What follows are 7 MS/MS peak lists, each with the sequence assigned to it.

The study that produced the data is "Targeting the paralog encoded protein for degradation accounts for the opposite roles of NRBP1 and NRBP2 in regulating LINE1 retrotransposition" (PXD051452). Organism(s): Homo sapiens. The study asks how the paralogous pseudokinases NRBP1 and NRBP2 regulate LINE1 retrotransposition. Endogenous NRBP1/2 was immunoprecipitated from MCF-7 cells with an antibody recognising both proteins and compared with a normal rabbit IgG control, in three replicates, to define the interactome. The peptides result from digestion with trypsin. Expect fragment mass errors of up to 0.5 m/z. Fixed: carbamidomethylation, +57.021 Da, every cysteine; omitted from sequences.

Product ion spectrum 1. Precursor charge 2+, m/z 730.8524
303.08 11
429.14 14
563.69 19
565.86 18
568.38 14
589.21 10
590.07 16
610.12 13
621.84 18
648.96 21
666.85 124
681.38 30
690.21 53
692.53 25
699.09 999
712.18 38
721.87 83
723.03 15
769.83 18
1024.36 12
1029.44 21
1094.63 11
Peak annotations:
mz,ion
303.08,y2
721.87,prec-H2O²⁺
Best hit: AM[Oxidation]VEEM[Oxidation]QGHLKR
How sure: strong
Not ruled out: none
Formula: C59H101N19O20S2; Share of listed intensity explained: 6%; Bond coverage: 1 of 11; Source protein: Transducin beta-like protein 2 (TBL2, Q9Y4P3); Protein positions: 407-418; Residues whose order the peaks leave open: A1-L10, K11-R12

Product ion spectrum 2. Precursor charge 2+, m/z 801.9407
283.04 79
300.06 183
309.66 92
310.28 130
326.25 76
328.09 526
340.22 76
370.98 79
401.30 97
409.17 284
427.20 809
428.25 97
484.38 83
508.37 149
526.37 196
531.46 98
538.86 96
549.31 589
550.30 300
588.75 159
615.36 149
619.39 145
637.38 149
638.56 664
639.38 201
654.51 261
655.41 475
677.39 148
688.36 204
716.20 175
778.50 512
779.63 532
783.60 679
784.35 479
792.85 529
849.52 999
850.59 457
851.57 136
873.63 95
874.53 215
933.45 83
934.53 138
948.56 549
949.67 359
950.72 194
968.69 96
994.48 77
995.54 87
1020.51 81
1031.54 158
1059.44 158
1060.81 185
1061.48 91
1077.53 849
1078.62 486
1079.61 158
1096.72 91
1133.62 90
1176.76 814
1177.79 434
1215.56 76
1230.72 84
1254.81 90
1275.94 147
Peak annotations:
mz,ion
508.37,b4-H2O or y4-H2O
526.37,y4 or b4
637.38,b6-NH3 or y5-H2O
654.51,b6
655.41,y5
792.85,prec-H2O²⁺
948.56,b8
949.67,b8 13C
1077.53,y9
1078.62,y9 13C
1215.56,y10-H2O
Best hit: KQLRAGFFEHLEK
How sure: strong
Not ruled out: none
Formula: C74H115N21O19; Share of listed intensity explained: 24%; Bond coverage: 3 of 12; Source protein: Coiled-coil domain-containing protein 180 (CCDC180, Q9P1Z9); Protein positions: 876-888; Residues whose order the peaks leave open: K1-R4, A5-G6, E9-K13

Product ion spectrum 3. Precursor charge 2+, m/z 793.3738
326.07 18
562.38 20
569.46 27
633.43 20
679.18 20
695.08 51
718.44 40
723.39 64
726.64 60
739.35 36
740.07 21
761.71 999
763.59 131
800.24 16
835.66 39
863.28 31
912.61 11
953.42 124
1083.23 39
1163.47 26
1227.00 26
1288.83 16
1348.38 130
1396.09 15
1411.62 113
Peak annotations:
mz,ion
723.39,y6
863.28,b7
953.42,y8
1411.62,b12
Best hit: M[Oxidation]REAETEPHEGKR
How sure: strong
Not ruled out: none
Formula: C63H104N22O24S; Share of listed intensity explained: 16%; Bond coverage: 3 of 12; Source protein: Protein BUD31 homolog (BUD31, P41223); Protein positions: 29-41; Residues whose order the peaks leave open: M1-E5, T6-E7, P8-K12

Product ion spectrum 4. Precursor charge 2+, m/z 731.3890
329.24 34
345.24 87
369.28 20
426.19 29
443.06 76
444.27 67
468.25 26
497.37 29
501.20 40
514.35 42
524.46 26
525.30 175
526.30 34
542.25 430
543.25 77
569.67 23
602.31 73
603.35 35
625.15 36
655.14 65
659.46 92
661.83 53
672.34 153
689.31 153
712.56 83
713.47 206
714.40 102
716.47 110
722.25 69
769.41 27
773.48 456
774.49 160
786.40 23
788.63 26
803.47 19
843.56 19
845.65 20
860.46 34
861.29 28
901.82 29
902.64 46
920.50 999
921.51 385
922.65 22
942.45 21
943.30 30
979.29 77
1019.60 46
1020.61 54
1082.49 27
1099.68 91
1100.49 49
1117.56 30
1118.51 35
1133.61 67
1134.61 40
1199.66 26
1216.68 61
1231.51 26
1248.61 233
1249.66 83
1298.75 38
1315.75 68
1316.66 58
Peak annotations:
mz,ion
345.24,b6²⁺
426.19,y3-H2O
444.27,y3
514.35,a5
542.25,b5
543.25,b5 13C
659.46,y5
672.34,b6-NH3
689.31,b6
773.48,y6
774.49,y6 13C
786.40,b7-NH3
803.47,b7
920.50,y7
921.51,y7 13C
Best hit: HLAGYFNNTRIR
How sure: strong
Not ruled out: none
Formula: C65H100N22O17; Share of listed intensity explained: 54%; Bond coverage: 4 of 11; Source protein: Glutamate-rich protein 3 (ERICH3, Q5RHP9); Protein positions: 20-31; Residues whose order the peaks leave open: H1-Y5, N8-T9, R10-R12

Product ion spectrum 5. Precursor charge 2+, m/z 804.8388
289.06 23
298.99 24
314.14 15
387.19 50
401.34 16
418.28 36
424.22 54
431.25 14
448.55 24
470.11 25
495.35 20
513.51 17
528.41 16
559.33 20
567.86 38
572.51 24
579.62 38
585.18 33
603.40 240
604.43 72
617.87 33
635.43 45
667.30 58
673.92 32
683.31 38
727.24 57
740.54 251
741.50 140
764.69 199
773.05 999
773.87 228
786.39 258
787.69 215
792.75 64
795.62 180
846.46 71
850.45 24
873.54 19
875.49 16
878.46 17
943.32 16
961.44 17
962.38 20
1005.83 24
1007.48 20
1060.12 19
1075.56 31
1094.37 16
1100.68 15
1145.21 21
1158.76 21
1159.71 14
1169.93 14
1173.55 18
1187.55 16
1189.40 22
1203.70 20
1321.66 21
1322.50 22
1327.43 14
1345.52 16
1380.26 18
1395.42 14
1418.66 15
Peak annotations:
mz,ion
387.19,b3
418.28,y3
603.40,y5
604.43,y5 13C
740.54,y12-H2O²⁺
795.62,prec-H2O²⁺
846.46,y7
1075.56,y9
1173.55,b10-H2O
Best hit: [Gln->pyro-Glu]-QFQM[Oxidation]NDQDGKENR
How sure: very strong
Not ruled out: none
Formula: C64H97N21O26S; Share of listed intensity explained: 23%; Bond coverage: 5 of 12; Source protein: Protein PRRC2B (PRRC2B, Q5JSZ5); Protein positions: 318-330; Residues whose order the peaks leave open: Q1-Q3, N5-D6, Q7-D8, G9-K10, E11-R13

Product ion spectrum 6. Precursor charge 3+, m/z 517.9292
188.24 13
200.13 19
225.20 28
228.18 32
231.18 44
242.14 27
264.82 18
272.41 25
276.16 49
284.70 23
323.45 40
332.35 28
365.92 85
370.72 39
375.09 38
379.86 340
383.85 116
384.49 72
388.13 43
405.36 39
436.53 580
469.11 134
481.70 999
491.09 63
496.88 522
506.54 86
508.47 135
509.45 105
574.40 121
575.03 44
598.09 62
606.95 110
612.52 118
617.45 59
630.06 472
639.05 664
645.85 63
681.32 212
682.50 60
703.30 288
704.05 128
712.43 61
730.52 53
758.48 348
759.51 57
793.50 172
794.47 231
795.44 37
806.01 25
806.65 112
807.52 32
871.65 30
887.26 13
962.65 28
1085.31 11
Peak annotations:
mz,ion
276.16,b2
379.86,y7²⁺
405.36,b3
436.53,y8²⁺
469.11,y12³⁺
481.70,b8²⁺
574.40,y10²⁺
630.06,y11-H2O²⁺
639.05,y11²⁺
645.85,b11²⁺
681.32,b5
682.50,b5 13C
703.30,b12²⁺ or y12²⁺
758.48,y7
759.51,y7 13C
794.47,b6
795.44,b6 13C
871.65,y8
962.65,b8
Best hit: FKEM[Oxidation]ELPAKEADK
How sure: very strong
Not ruled out: none
Formula: C68H110N16O23S; Share of listed intensity explained: 65%; Bond coverage: 7 of 12; Source protein: Plectin (PLEC, Q15149); Protein positions: 461-473; Residues whose order the peaks leave open: M4-E5, P7-A8, K9-A11, D12-K13

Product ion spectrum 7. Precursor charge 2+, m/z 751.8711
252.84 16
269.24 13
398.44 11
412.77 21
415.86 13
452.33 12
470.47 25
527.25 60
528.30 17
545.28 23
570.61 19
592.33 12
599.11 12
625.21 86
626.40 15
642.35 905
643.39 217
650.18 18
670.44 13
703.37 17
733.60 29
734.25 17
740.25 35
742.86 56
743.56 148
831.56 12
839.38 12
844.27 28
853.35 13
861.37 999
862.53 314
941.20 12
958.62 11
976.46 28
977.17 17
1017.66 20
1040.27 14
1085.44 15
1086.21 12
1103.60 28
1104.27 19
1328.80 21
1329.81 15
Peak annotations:
mz,ion
527.25,b4
528.30,b4 13C
625.21,b5-NH3
626.40,b5-NH3 13C
642.35,b5
643.39,b5 13C
742.86,prec-H2O²⁺
844.27,y7-NH3
861.37,y7
862.53,y7 13C
976.46,y8
1103.60,b9
Best hit: RLQEDPNYSPQR
How sure: very strong
Not ruled out: none
Formula: C63H99N21O22; Share of listed intensity explained: 81%; Bond coverage: 3 of 11; Source protein: Large proline-rich protein BAG6 (BAG6, P46379); Protein positions: 1109-1120; Residues whose order the peaks leave open: R1-E4, P6-S9, P10-R12